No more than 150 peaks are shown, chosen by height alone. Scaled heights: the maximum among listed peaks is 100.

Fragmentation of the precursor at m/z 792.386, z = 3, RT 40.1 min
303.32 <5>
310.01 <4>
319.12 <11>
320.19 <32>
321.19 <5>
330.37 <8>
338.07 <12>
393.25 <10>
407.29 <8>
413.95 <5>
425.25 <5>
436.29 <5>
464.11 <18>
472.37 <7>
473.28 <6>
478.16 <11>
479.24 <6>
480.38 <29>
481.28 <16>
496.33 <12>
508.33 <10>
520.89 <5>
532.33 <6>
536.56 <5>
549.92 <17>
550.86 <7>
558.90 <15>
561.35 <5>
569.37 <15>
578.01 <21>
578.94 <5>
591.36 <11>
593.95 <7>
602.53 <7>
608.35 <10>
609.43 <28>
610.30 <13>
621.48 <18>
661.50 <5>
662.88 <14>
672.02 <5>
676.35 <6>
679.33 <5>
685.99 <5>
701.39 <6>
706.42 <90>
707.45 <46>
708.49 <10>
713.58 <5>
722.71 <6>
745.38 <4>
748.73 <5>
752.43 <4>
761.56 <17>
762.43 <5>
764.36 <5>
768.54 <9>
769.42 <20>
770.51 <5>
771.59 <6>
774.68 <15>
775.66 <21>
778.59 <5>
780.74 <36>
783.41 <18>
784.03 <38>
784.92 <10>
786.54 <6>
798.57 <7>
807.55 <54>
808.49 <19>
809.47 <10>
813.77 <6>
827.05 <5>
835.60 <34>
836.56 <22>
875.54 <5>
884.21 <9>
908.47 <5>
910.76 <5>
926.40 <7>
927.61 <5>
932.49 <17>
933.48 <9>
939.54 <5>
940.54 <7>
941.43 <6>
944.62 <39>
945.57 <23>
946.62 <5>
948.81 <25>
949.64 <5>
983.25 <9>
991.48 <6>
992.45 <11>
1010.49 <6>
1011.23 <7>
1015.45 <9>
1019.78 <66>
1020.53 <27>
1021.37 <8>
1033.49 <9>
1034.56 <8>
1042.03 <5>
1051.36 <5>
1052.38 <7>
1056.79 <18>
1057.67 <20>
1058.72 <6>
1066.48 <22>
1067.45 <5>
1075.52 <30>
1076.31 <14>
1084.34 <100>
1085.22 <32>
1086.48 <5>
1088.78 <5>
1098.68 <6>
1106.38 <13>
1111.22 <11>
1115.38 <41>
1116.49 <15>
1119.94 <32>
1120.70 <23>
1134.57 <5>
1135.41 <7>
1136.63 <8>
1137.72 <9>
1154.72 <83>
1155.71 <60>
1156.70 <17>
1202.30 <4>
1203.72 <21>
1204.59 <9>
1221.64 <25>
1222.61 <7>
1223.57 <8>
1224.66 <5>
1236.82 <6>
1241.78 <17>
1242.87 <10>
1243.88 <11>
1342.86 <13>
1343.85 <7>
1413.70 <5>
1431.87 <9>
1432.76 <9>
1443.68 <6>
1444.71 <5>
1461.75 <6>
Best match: HAQ[Deamidated]GTIC[Carbamidomethyl]YTTSPIHTPESFVK, probability 0.95
Modified residues: deamidation on Q3 and carbamidomethylation on C7 | Bonds covered: 16 of 20 | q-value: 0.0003 | Taxon: Cutibacterium granulosum | Observed mass: 2374.136 Da
Identified fragments: 320.19 = b(3)-H2O; 393.25 = y(3); 480.38 = y(4); 496.33 = b(5); 558.90 = b(10)-H2O++; 578.01 = y(10)++; 591.36 = b(6)-H2O or y(5)-H2O; 609.43 = y(5) or b(6); 621.48 = y(11)++; 672.02 = y(12)++; 706.42 = y(6); 707.45 = y(6) 13C; 752.43 = b(7)-NH3; 769.42 = b(7); 770.51 = b(7) 13C; 807.55 = y(7); 808.49 = y(7) 13C; 835.60 = b(15)++; 884.21 = y(15)++ or b(16)++; 932.49 = b(8); 933.48 = b(8) 13C; 940.54 = y(16)++; 944.62 = y(8); 945.57 = y(8) 13C; 948.81 = b(17)++; 1019.78 = y(18)++; 1033.49 = b(9); 1057.67 = y(9); 1058.72 = y(9) 13C; 1084.34 = y(19)++; 1115.38 = b(20)++; 1119.94 = y(20)++; 1134.57 = b(10); 1137.72 = y(10)-NH3; 1154.72 = y(10); 1155.71 = y(10) 13C; 1221.64 = b(11); 1222.61 = b(11) 13C; 1241.78 = y(11); 1242.87 = y(11) 13C; 1342.86 = y(12); 1343.85 = y(12) 13C; 1413.70 = b(13)-H2O; 1431.87 = b(13); 1432.76 = b(13) 13C

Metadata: Derived from Cutibacterium granulosum DSM 20700. Proteins were subjected to digestion with trypsin. Mass spectrometer: Orbitrap Fusion Lumos. Fragmentation method: CID. Expect fragment mass errors of up to 0.5 m/z.